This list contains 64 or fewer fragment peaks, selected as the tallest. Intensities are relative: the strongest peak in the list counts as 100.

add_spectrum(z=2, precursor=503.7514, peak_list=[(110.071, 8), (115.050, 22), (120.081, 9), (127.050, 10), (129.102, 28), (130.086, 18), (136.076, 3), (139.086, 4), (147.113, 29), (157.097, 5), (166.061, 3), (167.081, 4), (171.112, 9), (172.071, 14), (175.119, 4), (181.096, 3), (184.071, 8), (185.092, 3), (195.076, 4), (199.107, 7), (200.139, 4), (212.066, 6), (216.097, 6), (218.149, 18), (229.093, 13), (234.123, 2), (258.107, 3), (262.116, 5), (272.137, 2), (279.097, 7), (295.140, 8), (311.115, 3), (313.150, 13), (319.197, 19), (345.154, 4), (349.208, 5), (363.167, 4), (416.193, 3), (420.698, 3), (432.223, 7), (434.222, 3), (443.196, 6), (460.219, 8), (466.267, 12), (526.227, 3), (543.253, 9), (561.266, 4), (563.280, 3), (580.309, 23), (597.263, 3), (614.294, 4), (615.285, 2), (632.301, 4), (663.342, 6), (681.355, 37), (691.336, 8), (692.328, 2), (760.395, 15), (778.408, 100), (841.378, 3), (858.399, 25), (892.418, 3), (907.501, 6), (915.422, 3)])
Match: GGNPTNFTAK
Conf.: 99%
Precursor error: +0.3 ppm | Intensity explained: 73% | Bond coverage: 8 of 9 | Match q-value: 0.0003 | Precursor neutral mass: 1005.488 Da | Residues whose order the peaks leave open: none
Ions assigned: 115.050 b2 | 120.081 F immonium | 129.102 y1-H2O | 130.086 y1-NH3 | 147.113 y1 | 171.112 internal PT-CO | 172.071 internal GN | 181.096 internal PT-H2O | 199.107 internal PT | 200.139 y2-H2O | 212.066 b3-NH3 | 216.097 internal TN | 218.149 y2 | 229.093 b3 | 234.123 internal NF-CO | 262.116 internal NF | 295.140 internal NPT-H2O | 313.150 internal NPT | 319.197 y3 | 345.154 internal TNF-H2O | 363.167 internal TNF | 460.219 internal PTNF | 466.267 y4 | 561.266 internal PTNFT | 563.280 y5-NH3 | 580.309 y5 | 632.301 internal PTNFTA | 663.342 y6-H2O | 681.355 y6 | 760.395 y7-H2O | 778.408 y7

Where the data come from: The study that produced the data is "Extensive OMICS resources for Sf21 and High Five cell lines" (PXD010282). The study covers Spodoptera frugiperda and Trichoplusia ni. The sample: strain: Sf21; material: cells; extract: tryptic peptides, high pH reversed-phase prefractionated; method: MaxQuant Andromeda peak list, HCD FTMS. The sample was digested using trypsin. Fragment m/z values are singly charged equivalents where a charge could be assigned, and as recorded otherwise.